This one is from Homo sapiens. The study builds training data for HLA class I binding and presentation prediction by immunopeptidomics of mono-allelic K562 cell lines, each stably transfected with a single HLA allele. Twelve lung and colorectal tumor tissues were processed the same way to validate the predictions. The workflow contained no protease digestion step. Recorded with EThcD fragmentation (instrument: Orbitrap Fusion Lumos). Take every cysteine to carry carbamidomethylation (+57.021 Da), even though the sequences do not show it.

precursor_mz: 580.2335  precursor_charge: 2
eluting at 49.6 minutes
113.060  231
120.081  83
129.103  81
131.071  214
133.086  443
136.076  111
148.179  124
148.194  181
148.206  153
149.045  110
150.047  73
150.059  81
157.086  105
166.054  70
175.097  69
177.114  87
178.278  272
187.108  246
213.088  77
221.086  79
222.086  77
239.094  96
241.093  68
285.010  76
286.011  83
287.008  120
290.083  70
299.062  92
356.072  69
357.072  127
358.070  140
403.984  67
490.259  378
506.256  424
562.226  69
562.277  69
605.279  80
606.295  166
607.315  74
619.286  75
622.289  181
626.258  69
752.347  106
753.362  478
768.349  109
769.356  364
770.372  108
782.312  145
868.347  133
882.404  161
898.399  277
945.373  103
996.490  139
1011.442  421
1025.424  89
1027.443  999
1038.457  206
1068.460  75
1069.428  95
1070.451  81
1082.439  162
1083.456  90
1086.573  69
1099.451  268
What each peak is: 120.081 is imm(F), 150.059 is y1, 187.108 is a2, 506.256 is c4-H, 622.289 is c5, 768.349 is c6-H, 769.356 is c6, 782.312 is z6, 898.399 is c7, 945.373 is y7, 1027.443 is c8
Best hit: DVM[+15.9949]KDFEEM
Probability correct: 98%
Modifications: oxidation on M3 | Matched intensity: 29% | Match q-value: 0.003 | From protein: Cytochrome c oxidase subunit 6C (COX6C, P09669) | Order not fixed by the main ion series: D1-V2, K4-D5